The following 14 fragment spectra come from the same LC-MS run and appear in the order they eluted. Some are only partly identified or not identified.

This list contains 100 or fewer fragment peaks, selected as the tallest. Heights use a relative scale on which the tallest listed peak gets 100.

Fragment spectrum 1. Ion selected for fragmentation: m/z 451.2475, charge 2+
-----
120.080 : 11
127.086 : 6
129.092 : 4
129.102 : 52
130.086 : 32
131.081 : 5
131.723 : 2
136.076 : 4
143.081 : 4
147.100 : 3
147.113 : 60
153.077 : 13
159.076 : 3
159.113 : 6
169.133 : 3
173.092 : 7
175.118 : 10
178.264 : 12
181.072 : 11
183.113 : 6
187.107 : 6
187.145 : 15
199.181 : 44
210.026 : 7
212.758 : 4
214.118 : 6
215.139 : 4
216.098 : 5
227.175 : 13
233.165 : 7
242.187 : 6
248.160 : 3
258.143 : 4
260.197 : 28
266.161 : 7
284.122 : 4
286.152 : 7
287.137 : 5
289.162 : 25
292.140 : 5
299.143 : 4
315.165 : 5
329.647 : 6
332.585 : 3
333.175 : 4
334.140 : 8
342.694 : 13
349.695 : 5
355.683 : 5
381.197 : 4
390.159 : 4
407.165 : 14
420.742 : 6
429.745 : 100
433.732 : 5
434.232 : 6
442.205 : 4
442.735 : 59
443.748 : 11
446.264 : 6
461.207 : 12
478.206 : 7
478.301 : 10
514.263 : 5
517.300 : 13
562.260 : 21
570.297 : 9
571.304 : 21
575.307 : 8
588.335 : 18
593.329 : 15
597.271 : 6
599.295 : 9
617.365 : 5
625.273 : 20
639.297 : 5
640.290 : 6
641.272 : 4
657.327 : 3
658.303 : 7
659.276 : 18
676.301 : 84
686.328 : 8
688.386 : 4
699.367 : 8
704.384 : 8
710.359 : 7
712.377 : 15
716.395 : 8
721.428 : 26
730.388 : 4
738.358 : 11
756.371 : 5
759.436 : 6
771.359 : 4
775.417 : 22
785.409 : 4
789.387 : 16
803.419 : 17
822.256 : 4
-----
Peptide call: none found
Neutral mass: 900.480 Da

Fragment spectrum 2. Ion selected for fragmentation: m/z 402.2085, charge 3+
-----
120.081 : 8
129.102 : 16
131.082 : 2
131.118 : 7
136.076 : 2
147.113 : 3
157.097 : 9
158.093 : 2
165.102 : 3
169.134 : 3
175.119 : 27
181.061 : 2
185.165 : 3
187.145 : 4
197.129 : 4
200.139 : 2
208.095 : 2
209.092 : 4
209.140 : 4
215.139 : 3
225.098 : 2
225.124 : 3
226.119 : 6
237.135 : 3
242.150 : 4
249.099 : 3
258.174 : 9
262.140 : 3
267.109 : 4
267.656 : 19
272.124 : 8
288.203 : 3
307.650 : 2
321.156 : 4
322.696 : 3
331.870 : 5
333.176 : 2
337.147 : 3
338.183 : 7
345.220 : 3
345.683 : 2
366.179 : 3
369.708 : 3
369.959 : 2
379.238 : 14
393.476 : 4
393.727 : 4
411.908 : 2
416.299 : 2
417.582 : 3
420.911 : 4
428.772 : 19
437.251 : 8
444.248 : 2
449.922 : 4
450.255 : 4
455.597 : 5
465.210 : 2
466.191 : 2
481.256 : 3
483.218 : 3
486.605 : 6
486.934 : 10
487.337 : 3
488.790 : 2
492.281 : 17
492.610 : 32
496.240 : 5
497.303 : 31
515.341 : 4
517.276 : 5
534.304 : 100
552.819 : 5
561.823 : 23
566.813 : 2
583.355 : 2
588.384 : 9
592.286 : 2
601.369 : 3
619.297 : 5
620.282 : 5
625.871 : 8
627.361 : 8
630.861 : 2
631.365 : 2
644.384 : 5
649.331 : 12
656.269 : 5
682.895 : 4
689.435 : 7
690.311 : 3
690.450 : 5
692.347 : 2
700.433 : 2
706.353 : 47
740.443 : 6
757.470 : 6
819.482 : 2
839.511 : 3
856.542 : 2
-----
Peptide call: unassigned
Neutral mass: 1203.604 Da

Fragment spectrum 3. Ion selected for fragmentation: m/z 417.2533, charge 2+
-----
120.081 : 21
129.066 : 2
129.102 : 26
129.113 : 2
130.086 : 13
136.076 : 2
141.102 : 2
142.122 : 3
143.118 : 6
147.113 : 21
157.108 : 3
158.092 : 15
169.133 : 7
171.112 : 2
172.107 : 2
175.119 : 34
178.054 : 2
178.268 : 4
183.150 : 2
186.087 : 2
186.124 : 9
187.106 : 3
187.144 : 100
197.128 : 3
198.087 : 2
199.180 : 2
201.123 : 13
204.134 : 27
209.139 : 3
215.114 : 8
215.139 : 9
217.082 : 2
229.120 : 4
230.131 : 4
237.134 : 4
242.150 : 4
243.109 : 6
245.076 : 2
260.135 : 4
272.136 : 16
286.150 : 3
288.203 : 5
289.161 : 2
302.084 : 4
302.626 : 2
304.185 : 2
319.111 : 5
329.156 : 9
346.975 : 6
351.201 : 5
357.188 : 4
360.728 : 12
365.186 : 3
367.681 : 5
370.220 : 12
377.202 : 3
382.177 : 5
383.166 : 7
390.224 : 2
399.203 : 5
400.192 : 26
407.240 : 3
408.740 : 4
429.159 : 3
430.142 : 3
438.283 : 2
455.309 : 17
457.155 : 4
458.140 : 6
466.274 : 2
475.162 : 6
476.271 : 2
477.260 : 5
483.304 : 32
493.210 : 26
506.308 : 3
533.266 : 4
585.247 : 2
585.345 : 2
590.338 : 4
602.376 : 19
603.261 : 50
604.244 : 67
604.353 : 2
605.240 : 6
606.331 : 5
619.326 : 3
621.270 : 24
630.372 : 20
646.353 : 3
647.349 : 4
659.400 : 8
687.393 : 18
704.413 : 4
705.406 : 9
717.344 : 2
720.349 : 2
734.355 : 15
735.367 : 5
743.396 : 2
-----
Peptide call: RVNLFGK
Est. probability: 0.95
PTMs: none | Protein match: Dimethylaniline monooxygenase [N-oxide-forming] 2 (Fmo2, Q8K2I3) | Protein's organism: Mus musculus | Neutral mass: 832.492 Da
What each peak is:
- 120.081: immonium F
- 129.102: y1-H2O
- 129.113: a1
- 130.086: y1-NH3
- 147.113: y1
- 186.124: y2-H2O
- 187.106: y2-NH3
- 204.134: y2
- 351.201: y3
- 370.220: b3
- 408.740: prec-NH3 2+
- 455.309: a4
- 466.274: b4-NH3
- 483.304: b4
- 602.376: a5
- 630.372: b5
- 659.400: a6
- 687.393: b6

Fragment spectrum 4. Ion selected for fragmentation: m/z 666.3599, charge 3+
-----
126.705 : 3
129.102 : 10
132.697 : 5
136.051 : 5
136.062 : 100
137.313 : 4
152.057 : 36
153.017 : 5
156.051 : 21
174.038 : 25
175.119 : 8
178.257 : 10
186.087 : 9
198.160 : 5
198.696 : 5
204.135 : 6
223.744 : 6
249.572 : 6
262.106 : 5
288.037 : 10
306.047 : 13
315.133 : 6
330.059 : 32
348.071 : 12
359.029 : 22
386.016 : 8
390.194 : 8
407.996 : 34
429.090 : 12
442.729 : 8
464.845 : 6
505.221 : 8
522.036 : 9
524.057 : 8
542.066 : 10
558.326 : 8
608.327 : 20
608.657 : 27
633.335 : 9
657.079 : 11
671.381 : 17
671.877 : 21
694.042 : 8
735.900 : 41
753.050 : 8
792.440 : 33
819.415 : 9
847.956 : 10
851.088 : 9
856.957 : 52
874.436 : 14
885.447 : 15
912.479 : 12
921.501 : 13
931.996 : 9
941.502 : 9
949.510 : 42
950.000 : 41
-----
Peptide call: VGQEIEVRPGIVSKDGEGK
Est. probability: 0.99
PTMs: none | Protein match: Eukaryotic translation initiation factor 2 subunit 3, Y-linked (Eif2s3y, Q9Z0N2) | Protein's organism: Mus musculus | Neutral mass: 1996.058 Da
What each peak is:
- 129.102: a2
- 204.135: y2
- 390.194: y4
- 505.221: y5
- 633.335: y18 3+
- 671.381: y13 2+
- 671.877: y13 2+ isotope
- 735.900: y14 2+
- 792.440: y15 2+
- 819.415: y8
- 847.956: y16-H2O 2+
- 856.957: y16 2+
- 912.479: y17-NH3 2+
- 949.510: y18 2+

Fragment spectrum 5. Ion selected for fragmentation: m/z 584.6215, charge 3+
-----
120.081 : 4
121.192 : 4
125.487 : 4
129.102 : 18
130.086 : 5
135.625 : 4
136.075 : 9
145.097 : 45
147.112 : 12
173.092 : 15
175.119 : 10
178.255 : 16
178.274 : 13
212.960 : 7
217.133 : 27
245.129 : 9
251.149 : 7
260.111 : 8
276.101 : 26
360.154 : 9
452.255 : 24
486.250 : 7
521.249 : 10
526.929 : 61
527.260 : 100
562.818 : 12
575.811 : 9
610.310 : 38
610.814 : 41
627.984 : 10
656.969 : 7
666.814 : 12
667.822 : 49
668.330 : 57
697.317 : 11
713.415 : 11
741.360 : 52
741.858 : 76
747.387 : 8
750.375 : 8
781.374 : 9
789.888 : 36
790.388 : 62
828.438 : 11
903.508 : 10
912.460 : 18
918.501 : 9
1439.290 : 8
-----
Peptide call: unknown
Neutral mass: 1750.843 Da

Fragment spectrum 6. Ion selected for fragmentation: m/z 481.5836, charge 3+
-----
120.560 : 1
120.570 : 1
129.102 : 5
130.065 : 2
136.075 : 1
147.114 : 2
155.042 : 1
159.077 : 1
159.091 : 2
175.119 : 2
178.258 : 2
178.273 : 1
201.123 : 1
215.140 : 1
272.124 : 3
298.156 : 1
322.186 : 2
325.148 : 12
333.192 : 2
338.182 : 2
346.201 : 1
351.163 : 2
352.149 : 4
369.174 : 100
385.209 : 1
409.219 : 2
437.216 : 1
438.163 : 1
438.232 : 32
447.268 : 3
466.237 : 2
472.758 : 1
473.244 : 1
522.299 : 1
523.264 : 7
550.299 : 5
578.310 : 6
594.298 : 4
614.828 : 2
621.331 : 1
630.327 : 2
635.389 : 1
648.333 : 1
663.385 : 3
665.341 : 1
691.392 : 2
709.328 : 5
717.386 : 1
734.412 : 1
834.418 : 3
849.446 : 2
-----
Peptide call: IAHVELADAGQYR
Est. probability: 0.99
PTMs: none | Protein match: Basement membrane-specific heparan sulfate proteoglycan core protein (Hspg2, Q05793) | Protein's organism: Mus musculus | Neutral mass: 1441.729 Da
What each peak is:
- 136.075: immonium Y
- 175.119: y1
- 322.186: b3
- 338.182: y2
- 466.237: y3
- 523.264: y4
- 550.299: b5
- 594.298: y5
- 635.389: a6
- 663.385: b6
- 665.341: y12 2+
- 709.328: y6
- 734.412: b7
- 849.446: b8

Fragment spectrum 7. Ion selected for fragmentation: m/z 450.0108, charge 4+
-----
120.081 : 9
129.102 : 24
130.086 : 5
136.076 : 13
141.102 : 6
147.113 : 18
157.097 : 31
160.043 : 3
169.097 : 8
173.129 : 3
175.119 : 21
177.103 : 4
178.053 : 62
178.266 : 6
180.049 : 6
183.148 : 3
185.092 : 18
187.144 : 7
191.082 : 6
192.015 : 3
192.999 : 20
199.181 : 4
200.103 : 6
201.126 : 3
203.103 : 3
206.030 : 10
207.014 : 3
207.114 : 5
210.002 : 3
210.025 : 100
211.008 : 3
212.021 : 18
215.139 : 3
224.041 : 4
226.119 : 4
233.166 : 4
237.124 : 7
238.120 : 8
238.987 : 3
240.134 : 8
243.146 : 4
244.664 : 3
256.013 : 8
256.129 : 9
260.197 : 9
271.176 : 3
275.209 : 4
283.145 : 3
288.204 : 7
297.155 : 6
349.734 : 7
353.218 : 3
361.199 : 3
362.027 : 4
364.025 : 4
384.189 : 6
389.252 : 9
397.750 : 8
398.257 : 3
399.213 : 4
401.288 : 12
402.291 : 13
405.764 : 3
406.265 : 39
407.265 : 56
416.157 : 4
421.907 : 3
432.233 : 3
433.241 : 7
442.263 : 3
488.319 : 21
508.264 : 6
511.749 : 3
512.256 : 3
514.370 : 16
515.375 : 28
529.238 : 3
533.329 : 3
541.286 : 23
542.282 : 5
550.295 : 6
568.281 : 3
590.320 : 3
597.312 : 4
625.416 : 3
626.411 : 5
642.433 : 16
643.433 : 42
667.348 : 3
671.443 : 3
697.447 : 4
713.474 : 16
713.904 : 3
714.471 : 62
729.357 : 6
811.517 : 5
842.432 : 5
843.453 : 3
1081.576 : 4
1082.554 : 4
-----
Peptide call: EKLSLLHYDPIVNKK
Est. probability: 0.90
PTMs: none | Neutral mass: 1796.014 Da
What each peak is:
- 129.102: y1-H2O
- 130.086: y1-NH3
- 136.076: immonium Y
- 147.113: y1
- 240.134: b2-H2O
- 244.664: y4 2+
- 275.209: y2
- 349.734: y6 2+
- 353.218: b3-H2O
- 389.252: y3
- 488.319: y4
- 541.286: b9-H2O 2+
- 550.295: b9 2+
- 713.904: y12 2+
- 1081.576: b9-H2O
- 1082.554: b9-NH3
Looks chimeric with: SPAQILLR/2 at m/z 449.28, with y1 175.119, b2 185.092, b3 256.129, y2 288.204, b4 384.189, y3 401.288, y4 514.370, y5 642.433

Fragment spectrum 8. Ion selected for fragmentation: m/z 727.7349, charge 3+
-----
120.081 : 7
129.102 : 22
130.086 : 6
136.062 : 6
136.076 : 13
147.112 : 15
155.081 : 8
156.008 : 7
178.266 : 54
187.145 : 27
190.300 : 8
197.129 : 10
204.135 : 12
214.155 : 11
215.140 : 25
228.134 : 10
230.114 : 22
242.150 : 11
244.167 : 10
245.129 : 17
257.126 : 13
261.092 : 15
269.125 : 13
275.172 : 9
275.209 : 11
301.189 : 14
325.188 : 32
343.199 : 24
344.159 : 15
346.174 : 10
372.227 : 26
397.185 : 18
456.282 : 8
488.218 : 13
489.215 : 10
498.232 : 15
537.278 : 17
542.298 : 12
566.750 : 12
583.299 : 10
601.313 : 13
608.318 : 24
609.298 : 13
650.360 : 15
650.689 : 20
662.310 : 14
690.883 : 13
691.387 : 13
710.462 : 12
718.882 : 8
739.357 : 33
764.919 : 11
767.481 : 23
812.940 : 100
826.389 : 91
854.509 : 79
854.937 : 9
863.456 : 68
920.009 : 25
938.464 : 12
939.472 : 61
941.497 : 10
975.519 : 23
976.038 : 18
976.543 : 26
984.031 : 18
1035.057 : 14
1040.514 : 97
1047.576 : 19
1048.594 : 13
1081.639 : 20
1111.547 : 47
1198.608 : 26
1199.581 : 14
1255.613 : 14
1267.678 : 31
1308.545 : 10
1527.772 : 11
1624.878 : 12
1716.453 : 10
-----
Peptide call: ITQLTPFIGYAGGKTQTEKK
Est. probability: 0.99
PTMs: none | Protein match: Long-chain fatty acid transport protein 2 (Slc27a2, O35488) | Protein's organism: Mus musculus | Neutral mass: 2180.183 Da
What each peak is:
- 120.081: immonium F
- 129.102: y1-H2O
- 130.086: y1-NH3
- 136.076: immonium Y
- 147.112: y1
- 187.145: a2
- 197.129: b2-H2O
- 215.140: b2
- 275.209: y2
- 325.188: b3-H2O
- 343.199: b3
- 346.174: internal TPF
- 456.282: b4
- 690.883: y13 2+
- 691.387: y13 2+ isotope
- 812.940: y15 2+
- 863.456: y16 2+
- 920.009: y17 2+
- 975.519: y18-NH3 2+
- 976.543: y9
- 984.031: y18 2+
- 1047.576: y10
- 1267.678: y12
- 1624.878: y15
Looks chimeric with: AGAGSATLSMAYAGAR/2 at m/z 727.85, with b4 257.126, b5 344.159, y5 537.278, y6 608.318, y7 739.357, y8 826.389, y9 939.472, y13 1255.613

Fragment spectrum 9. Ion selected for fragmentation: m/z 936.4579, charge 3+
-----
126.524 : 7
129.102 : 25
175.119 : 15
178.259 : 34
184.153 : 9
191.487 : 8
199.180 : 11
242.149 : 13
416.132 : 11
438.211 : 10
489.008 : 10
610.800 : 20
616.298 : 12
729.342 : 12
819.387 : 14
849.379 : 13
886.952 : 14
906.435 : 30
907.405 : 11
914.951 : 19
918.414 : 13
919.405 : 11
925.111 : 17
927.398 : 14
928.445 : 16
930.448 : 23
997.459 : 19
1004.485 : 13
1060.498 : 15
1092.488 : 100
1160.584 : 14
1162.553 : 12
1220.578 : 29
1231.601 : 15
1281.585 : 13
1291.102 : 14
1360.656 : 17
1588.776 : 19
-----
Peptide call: QLQVERDQYAENLKGESAMWQQR
Est. probability: 0.90
PTMs: none | Protein match: Golgin subfamily A member 2 (Golga2, Q921M4) | Protein's organism: Mus musculus | Neutral mass: 2806.352 Da
What each peak is:
- 175.119: y1
- 242.149: b2
- 610.800: y10 2+
- 616.298: b10 2+
- 729.342: b12-NH3 2+
- 819.387: y6
- 886.952: b15 2+
- 906.435: y7
- 930.448: prec-H2O 3+
- 1092.488: y9
- 1160.584: b9
- 1220.578: y10
- 1231.601: b10
- 1360.656: b11

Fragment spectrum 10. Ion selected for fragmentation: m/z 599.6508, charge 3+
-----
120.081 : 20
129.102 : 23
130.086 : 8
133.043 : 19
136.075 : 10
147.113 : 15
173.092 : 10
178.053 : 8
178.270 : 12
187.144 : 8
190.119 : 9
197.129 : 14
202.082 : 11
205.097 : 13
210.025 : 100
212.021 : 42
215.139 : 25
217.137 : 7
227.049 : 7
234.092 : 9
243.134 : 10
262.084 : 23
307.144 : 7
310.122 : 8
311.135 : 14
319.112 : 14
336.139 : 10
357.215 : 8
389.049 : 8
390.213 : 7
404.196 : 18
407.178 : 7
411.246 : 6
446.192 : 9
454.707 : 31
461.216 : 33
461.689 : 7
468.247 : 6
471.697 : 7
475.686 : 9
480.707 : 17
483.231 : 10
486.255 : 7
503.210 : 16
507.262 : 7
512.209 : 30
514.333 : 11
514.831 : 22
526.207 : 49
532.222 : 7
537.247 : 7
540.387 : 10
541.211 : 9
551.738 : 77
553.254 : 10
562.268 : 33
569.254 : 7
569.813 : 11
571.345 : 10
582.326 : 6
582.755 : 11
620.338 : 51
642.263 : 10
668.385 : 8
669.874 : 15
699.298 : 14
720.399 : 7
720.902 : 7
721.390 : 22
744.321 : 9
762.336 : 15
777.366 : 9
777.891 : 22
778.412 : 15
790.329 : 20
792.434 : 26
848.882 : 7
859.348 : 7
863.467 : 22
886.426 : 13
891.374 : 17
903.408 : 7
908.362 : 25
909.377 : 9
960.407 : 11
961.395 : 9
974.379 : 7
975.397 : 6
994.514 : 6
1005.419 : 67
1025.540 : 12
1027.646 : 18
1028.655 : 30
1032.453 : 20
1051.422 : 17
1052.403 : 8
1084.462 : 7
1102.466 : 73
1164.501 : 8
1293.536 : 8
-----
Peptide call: ELDTVTLEDIKEHVR
Est. probability: 0.90
PTMs: none | Protein match: 26S proteasome non-ATPase regulatory subunit 3 (Psmd3, P14685) | Protein's organism: Mus musculus | Neutral mass: 1795.931 Da
What each peak is:
- 215.139: a2
- 243.134: b2
- 411.246: y3
- 569.813: y9 2+
- 620.338: y10 2+
- 668.385: y5
- 669.874: y11 2+
- 720.399: y12 2+
- 720.902: y12 2+ isotope
- 1025.540: y8
Looks chimeric with: FGMAATLAGTMK/2 at m/z 599.80, with y1 147.113, b2 205.097, b3 336.139, b4 407.178, y5 507.262, y7 721.390, y8 792.434, y9 863.467, y10 994.514

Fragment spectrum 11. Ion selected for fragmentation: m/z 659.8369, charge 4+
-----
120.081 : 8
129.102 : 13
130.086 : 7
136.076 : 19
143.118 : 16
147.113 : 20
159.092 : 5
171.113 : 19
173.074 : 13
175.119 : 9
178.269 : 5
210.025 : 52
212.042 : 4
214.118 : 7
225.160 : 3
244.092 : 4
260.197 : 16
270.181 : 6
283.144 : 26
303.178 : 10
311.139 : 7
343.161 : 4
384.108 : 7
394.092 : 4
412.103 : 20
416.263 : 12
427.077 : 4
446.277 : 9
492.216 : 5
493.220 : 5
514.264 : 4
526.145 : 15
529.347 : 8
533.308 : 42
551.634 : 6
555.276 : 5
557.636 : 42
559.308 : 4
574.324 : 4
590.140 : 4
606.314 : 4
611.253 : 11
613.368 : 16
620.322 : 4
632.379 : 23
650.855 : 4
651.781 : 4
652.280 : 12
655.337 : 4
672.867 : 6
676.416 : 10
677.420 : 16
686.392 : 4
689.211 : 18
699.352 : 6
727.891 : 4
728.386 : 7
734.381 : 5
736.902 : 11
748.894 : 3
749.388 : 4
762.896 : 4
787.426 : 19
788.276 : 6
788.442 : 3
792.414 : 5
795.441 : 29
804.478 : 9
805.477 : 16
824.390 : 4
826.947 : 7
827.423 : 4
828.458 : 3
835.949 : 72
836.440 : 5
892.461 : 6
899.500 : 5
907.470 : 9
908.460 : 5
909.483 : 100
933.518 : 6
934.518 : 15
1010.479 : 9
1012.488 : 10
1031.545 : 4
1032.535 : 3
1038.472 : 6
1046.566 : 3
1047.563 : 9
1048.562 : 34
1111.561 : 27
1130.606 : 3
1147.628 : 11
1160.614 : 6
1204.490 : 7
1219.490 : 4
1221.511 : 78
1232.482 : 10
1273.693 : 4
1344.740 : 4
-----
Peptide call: REDIFYTSKVWC(cam)TSLHPELVR
Est. probability: 0.90
PTMs: carbamidomethylation on C12 | Protein match: Aldo-keto reductase family 1 member C21 (Akr1c21, Q91WR5) | Protein's organism: Mus musculus | Neutral mass: 2635.318 Da
What each peak is:
- 120.081: immonium F
- 136.076: immonium Y
- 159.092: immonium W
- 175.119: y1
- 514.264: b4
- 606.314: y10 2+
- 613.368: y5
- 620.322: b10 2+
- 655.337: prec-H2O 4+
- 699.352: y11 2+
- 748.894: y12 2+
- 824.390: b6
- 827.423: y20 3+
- 933.518: y8-NH3
- 1012.488: b8
Looks chimeric with: GIVNEQFLLQR/2 at m/z 658.87, with b2 171.113, b3 270.181, y2 303.178, y3 416.263, y4 529.347, y5 676.416, y6 804.478, y8 1047.563

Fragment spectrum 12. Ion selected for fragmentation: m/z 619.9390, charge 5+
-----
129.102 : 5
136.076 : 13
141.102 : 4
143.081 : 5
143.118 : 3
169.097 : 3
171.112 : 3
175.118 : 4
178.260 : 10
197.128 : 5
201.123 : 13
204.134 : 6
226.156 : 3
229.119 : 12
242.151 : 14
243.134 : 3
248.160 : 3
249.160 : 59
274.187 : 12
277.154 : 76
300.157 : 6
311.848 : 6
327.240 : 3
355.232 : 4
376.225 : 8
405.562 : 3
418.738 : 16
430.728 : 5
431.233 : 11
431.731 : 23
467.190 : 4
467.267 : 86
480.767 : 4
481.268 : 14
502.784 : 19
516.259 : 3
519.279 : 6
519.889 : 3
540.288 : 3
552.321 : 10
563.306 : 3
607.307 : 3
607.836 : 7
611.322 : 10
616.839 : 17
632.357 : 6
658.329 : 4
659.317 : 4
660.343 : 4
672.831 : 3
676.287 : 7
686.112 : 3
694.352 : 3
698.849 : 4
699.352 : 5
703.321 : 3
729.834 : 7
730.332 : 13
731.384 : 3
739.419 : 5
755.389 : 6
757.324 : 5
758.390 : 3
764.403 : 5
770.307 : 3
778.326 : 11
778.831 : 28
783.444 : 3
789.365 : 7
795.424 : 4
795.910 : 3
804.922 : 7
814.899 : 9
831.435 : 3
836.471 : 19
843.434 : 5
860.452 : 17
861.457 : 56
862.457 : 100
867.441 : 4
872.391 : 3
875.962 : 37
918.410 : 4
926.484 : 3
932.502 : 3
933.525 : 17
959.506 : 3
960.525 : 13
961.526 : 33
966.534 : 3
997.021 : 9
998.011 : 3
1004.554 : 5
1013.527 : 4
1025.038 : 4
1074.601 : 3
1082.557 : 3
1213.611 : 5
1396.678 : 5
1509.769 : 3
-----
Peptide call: AAVLWELHKPFTIEDIEVAPPKAHEVR
Est. probability: 0.99
PTMs: none | Protein match: Alcohol dehydrogenase 1 (Adh1, P00329) | Protein's organism: Mus musculus | Neutral mass: 3094.659 Da
What each peak is:
- 143.081: b2
- 175.118: y1
- 242.151: b3
- 274.187: y2
- 300.157: internal EVA
- 311.848: y8 3+
- 327.240: a4
- 355.232: b4
- 418.738: y7 2+
- 467.267: y8 2+
- 502.784: y9 2+
- 540.288: y4
- 552.321: y10 2+
- 607.836: y11-H2O 2+
- 611.322: y5
- 616.839: y11 2+
- 660.343: internal PPKAHE
- 739.419: y6
- 783.444: b7
- 795.424: y14 2+
- 836.471: y7
- 843.434: y15-NH3 2+
- 867.441: b15-NH3 2+
- 875.962: b15 2+
- 932.502: b16 2+
- 933.525: y8
- 997.021: b17 2+
- 1004.554: y9

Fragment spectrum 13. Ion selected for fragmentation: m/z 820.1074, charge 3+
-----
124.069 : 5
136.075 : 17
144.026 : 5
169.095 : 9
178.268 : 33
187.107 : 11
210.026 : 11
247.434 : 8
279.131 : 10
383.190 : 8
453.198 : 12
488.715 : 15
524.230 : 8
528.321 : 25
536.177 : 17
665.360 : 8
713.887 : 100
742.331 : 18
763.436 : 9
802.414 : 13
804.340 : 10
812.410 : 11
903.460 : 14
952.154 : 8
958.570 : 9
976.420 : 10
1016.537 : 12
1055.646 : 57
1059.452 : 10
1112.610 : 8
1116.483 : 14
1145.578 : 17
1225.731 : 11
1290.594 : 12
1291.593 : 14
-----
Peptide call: HVGGPMYYAASVGLPTVLEKLQK
Est. probability: 0.90
PTMs: none | Protein match: Peroxisomal bifunctional enzyme (Ehhadh, Q9DBM2) | Protein's organism: Mus musculus | Neutral mass: 2457.300 Da
What each peak is:
- 136.075: immonium Y
- 453.198: b8 2+
- 488.715: b9 2+
- 524.230: b10 2+
- 528.321: y9 2+
- 742.331: b7
- 958.570: y8
- 976.420: b9
- 1055.646: y9
- 1116.483: b11-H2O
- 1225.731: y11
- 1290.594: b13
- 1291.593: b13 isotope

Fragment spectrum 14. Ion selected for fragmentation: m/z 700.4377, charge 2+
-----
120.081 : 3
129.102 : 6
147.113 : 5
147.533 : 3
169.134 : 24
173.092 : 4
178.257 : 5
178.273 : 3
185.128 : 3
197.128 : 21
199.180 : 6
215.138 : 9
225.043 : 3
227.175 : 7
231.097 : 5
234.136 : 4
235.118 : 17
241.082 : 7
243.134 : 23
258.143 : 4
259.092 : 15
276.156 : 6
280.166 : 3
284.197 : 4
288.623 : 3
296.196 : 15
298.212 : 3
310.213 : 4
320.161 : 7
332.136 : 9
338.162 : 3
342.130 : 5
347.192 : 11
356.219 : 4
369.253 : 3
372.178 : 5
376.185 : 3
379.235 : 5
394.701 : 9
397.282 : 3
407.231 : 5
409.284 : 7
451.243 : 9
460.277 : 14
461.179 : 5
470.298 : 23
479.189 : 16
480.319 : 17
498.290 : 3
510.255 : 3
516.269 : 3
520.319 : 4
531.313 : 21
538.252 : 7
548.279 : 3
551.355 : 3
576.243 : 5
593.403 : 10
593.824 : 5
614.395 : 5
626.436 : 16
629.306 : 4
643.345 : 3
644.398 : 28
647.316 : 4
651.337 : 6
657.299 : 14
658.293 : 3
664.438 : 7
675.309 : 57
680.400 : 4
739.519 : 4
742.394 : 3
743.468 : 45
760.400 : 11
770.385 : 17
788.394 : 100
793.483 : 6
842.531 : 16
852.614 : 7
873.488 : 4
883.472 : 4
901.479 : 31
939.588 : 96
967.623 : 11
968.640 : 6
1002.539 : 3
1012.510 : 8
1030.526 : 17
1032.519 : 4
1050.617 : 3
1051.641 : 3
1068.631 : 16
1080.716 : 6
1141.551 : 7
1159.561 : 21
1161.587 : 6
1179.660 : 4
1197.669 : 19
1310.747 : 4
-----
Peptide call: TAFLDLLPLIRK
Est. probability: 0.90
PTMs: none | Protein match: Peroxisomal acyl-coenzyme A oxidase 2 (Acox2, Q9QXD1) | Protein's organism: Mus musculus | Neutral mass: 1398.861 Da
What each peak is:
- 120.081: immonium F
- 129.102: y1-H2O
- 147.113: y1
- 173.092: b2
- 320.161: b3
- 614.395: y10 2+
- 626.436: y5
- 643.345: b6-H2O
- 739.519: y6
- 967.623: y8
- 1080.716: y9
Looks chimeric with: HPDEPVLLEEPVVLALAEK/3 at m/z 700.05, with b2 235.118, y2 276.156, y3 347.192, y4 460.277, b4 479.189, y5 531.313, b5 576.243, y6 644.398, b6 675.309, y7 743.468, b7 788.394, y8 842.531, b8 901.479, y9 939.588, b9 1030.526, y10 1068.631, b10 1159.561, y11 1197.669

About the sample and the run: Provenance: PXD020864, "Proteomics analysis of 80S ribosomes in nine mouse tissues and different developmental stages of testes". The sample originates from Mus musculus. The study profiles the protein composition of 80S monosomes purified from nine adult mouse tissues to look for tissue-specific ribosome heterogeneity. It also profiles testes at 1, 2, 3 and 4 weeks after birth to follow ribosome composition during testis development. The sample: material: kidney; time: adult; extract: 80S ribosome (monosome) proteins. Digested with trypsin. Spectra were recorded on Orbitrap Fusion Lumos using HCD fragmentation.